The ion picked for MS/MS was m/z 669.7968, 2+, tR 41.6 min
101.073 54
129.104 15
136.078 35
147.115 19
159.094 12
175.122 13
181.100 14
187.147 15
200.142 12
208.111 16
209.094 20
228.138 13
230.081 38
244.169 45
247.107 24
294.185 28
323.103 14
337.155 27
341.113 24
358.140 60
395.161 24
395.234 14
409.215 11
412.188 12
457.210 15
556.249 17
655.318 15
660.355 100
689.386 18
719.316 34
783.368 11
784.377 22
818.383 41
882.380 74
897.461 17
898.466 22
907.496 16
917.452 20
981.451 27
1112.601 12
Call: DNQVYYM(ox)DFK
Probability correct: 99%
Modified residues: oxidation on M7 | Monoisotopic mass: 1337.5598 Da | Error: +14.4 ppm | Bond coverage: 8 of 9 | Order taken from the database: D1-N2
Matched peaks:
101.073 54 imm(Q)
129.104 15 y1-H2O
136.078 35 imm(Y)
147.115 19 y1
159.094 12 ?
175.122 13 ?
181.100 14 ?
187.147 15 ?
200.142 12 ?
208.111 16 ?
209.094 20 ?
228.138 13 ?
230.081 38 b2
244.169 45 ?
247.107 24 ?
294.185 28 y2
323.103 14 ?
337.155 27 ?
341.113 24 b3-NH3
358.140 60 b3
395.161 24 ?
395.234 14 ?
409.215 11 y3
412.188 12 ?
457.210 15 b4
556.249 17 y4
655.318 15 y5-CH4SO
660.355 100 ?
689.386 18 ?
719.316 34 y5
783.368 11 ?
784.377 22 ?
818.383 41 y6-CH4SO
882.380 74 y6
897.461 17 ?
898.466 22 ?
907.496 16 ?
917.452 20 y7-CH4SO
981.451 27 y7
1112.601 12 ?

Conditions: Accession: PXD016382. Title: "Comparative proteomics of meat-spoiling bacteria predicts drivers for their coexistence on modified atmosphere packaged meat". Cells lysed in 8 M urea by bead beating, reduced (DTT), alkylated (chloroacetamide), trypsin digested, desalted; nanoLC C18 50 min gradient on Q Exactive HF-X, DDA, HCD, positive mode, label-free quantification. The sample: material: bacterial cells; medium: meat simulation medium; time: exponential growth phase. Protein cleavage by trypsin. Instrument: Q Exactive HF-X (fragmentation by HCD).